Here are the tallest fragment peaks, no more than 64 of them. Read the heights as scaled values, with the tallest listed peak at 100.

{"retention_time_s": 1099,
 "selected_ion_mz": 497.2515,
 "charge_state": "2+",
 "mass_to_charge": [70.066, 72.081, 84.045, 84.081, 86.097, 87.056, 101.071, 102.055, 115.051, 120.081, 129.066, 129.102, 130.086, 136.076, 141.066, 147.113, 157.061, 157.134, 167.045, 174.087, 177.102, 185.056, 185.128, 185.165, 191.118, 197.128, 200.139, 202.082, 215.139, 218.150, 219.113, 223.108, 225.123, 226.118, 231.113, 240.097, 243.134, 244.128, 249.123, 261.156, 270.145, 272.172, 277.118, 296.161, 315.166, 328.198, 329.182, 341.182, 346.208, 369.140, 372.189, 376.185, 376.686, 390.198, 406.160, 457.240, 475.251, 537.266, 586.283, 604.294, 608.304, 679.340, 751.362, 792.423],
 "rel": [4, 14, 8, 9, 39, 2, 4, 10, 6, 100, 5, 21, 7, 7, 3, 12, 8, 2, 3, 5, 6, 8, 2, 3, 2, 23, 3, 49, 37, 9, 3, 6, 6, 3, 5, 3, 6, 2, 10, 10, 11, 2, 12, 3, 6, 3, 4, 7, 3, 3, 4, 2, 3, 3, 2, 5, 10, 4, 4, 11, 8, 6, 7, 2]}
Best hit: SNLAAFENK
Confidence in the match: 0.90
Molecular formula: C43H68N12O15
Monoisotopic mass: 992.4927 Da
Matched intensity: 59%
Cleavages seen: 7 of 8
Protein match: High-affinity zinc uptake system protein ZnuA (znuA, B6EHW0)
Stretches of unproven order: S1-N2
Fragment ions:
120.081 → Imm-F
202.082 → b2
86.097 → Imm-L/I
129.102 → y1-H2O
277.118 → internal FE
147.113 → y1
249.123 → internal FE-CO
102.055 → Imm-E
261.156 → y2
84.081 → Imm-K-NH3
84.045 → Imm-E-H2O
608.304 → y5
185.056 → b2-NH3
130.086 → y1-NH3
679.340 → y6
315.166 → b3
174.087 → a2
457.240 → b5
537.266 → y4
372.189 → y3-H2O
219.113 → internal AF
390.198 → y3
191.118 → internal AF-CO
244.128 → y2-NH3
87.056 → Imm-N
157.134 → internal LA-CO
185.128 → internal LA
792.423 → y7
Likely co-fragmented peptide: ELFEEQAK [z=2] - y2 218.150, b2 243.134, y3 346.208, y4 475.251, y5 604.294, y6 751.362

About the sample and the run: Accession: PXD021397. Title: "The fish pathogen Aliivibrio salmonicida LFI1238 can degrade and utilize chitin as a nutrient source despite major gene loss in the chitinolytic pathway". Organism of origin: Aliivibrio salmonicida LFI1238. Recorded for this sample: strain: LFI1238; medium: minimal medium with 1% beta-chitin as sole carbon source; time: mid-exponential phase. The protease used was trypsin. MS instrument: Q Exactive | fragmentation: HCD.